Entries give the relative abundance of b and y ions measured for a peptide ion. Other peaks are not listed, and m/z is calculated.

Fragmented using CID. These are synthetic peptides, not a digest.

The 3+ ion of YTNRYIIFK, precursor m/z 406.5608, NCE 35
147.113=428 = y1+, 204.136=48 = y3++, 260.678=190 = y4++, 265.118=143 = b2+, 268.135=71 = b4++
294.181=404 = y2+, 342.210=95 = y5++, 349.666=333 = b5++, 379.161=880 = b3+, 420.261=48 = y6++
462.751=48 = b7++, 477.282=999 = y7++, 520.349=166 = y4+, 527.806=904 = y8++, 535.262=238 = b4+
536.285=166 = b8++, 683.413=119 = y5+, 698.326=95 = b5+, 811.410=24 = b6+

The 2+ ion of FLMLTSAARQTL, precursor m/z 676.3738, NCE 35
233.150=50 = y2+, 261.160=50 = b2+, 330.195=20 = y6++, 361.208=40 = y3+, 392.200=80 = b3+
424.235=10 = y8++, 480.777=20 = y9++, 496.273=30 = b9++, 505.284=70 = b4+, 517.309=150 = y4+
546.298=170 = y10++, 560.303=110 = b10++, 588.346=340 = y5+, 602.840=270 = y11++, 606.332=90 = b5+
610.826=999 = b11++, 659.383=290 = y6+, 693.364=20 = b6+, 746.416=180 = y7+, 764.401=60 = b7+
835.438=60 = b8+, 847.463=170 = y8+, 960.547=90 = y9+, 991.539=160 = b9+, 1091.588=60 = y10+
1119.598=130 = b10+

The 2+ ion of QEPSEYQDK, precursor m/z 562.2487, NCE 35
258.108=50 = b2+, 355.161=30 = b3+, 390.198=20 = y3+, 442.193=30 = b4+, 498.219=40 = y8++
553.262=999 = y4+, 682.304=20 = y5+, 734.299=40 = b6+, 862.358=20 = b7+, 977.385=20 = b8+